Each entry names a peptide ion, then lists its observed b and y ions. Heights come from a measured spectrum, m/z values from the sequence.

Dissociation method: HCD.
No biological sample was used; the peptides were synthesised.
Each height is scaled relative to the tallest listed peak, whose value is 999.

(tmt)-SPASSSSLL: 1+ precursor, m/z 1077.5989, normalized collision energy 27
317.202 669 b(1)+
414.255 10 b(2)+
485.292 340 b(3)+
572.324 340 b(4)+
593.314 20 y(6)+
659.356 350 b(5)+
746.388 360 b(6)+
761.404 829 y(8)+
833.420 629 b(7)+
946.504 999 b(8)+

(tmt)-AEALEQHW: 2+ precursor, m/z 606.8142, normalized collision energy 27
205.097 29 y(1)+
342.156 294 y(2)+
430.250 29 b(2)+
470.215 29 y(3)+
501.287 59 b(3)+
504.769 529 b(7)++
614.371 176 b(4)+
743.414 411 b(5)+
871.472 999 b(6)+
1008.531 59 b(7)+

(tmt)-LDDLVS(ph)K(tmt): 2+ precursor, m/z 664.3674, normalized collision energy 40
343.254 579 b(1)+
376.276 729 y(1)+
458.281 440 b(2)+
573.308 999 b(3)+
686.392 200 b(4)+
785.461 150 b(5)+

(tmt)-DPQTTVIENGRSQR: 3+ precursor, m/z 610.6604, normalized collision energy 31
175.119 285 y(1)+
345.197 428 b(1)+
359.191 214 y(6)++
570.308 71 b(3)+
580.313 143 y(10)++
743.392 999 y(13)++
772.404 143 b(5)+
828.431 214 b(13)++
871.472 143 b(6)+

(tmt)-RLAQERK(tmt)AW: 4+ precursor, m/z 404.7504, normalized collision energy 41
193.639 669 b(1)++
205.097 689 y(1)+
250.181 90 b(2)++
285.700 200 b(3)++
328.536 210 b(6)+++
349.729 569 b(4)++
386.271 330 b(1)+
395.250 330 y(4)++
414.250 999 b(5)++
459.772 290 y(5)++
492.301 669 b(6)++
499.355 100 b(2)+
523.801 380 y(6)++
559.319 609 y(7)++
570.393 360 b(3)+
615.861 350 y(8)++
633.392 340 y(3)+
698.451 170 b(4)+
827.494 310 b(5)+
983.595 500 b(6)+

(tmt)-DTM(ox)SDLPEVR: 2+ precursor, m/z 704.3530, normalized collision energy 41
175.119 430 y(1)+
274.187 769 y(2)+
345.197 230 b(1)+
446.245 110 b(2)+
500.283 180 y(4)+
593.280 20 b(3)+
613.367 999 y(5)+
728.394 80 y(6)+
795.339 150 b(5)+
815.426 70 y(7)+
908.423 50 b(6)+
1134.519 10 b(8)+

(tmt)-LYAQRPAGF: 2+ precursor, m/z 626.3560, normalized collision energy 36
166.086 185 y(1)+
223.108 185 y(2)+
294.145 87 y(3)+
343.254 782 b(1)+
391.198 652 y(4)+
431.261 597 b(5)++
506.318 858 b(2)+
515.306 87 b(7)++
543.817 43 b(8)++
547.299 109 y(5)+
577.355 966 b(3)+
675.357 152 y(6)+
705.413 706 b(4)+
746.394 391 y(7)+
861.514 54 b(5)+
909.458 999 y(8)+

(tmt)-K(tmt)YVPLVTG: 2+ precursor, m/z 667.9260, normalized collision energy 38
177.087 158 y(2)+
276.155 37 y(3)+
473.810 171 b(4)++
486.292 49 y(5)+
530.352 999 b(5)++
579.886 305 b(6)++
587.428 110 b(1)+
630.410 61 b(7)++
750.491 158 b(2)+
849.560 231 b(3)+
1059.697 85 b(5)+
1158.765 24 b(6)+

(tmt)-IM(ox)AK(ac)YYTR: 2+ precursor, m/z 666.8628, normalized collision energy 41
175.119 999 y(1)+
276.167 170 y(2)+
343.254 539 b(1)+
366.220 10 b(4)++
439.230 140 y(3)+
490.290 50 b(2)+
561.327 30 b(3)+
602.293 130 y(4)+
731.432 130 b(4)+
772.399 70 y(5)+
843.436 220 y(6)+
894.496 30 b(5)+

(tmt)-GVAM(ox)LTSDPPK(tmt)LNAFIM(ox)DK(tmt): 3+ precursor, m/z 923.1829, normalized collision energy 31
287.192 13 b(1)+
376.276 189 y(1)+
386.260 54 b(2)+
457.297 40 b(3)+
491.303 13 y(2)+
604.333 27 b(4)+
638.338 13 y(3)+
717.417 27 b(5)+
751.422 13 y(4)+
786.447 13 b(11)++
818.464 13 b(6)+
825.986 27 y(10)++
874.513 999 y(11)++
898.491 13 y(5)+
900.010 13 b(13)++
935.529 13 b(14)++
1009.063 13 b(15)++
1020.523 661 b(8)+
1083.571 27 y(7)+
1196.655 27 y(8)+

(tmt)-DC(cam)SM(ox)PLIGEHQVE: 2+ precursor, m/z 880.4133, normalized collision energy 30
148.060 110 y(1)+
345.197 195 b(1)+
375.187 73 y(3)+
505.228 73 b(2)+
512.246 366 y(4)+
592.260 171 b(3)+
641.289 37 y(5)+
693.323 512 b(10)++
698.310 244 y(6)+
739.295 463 b(4)+
757.352 999 b(11)++
806.887 402 b(12)++
811.394 110 y(7)+
836.348 24 b(5)+
924.479 24 y(8)+
949.432 292 b(6)+
1021.531 110 y(9)+
1062.516 305 b(7)+
1119.538 73 b(8)+
1248.580 341 b(9)+
1385.639 49 b(10)+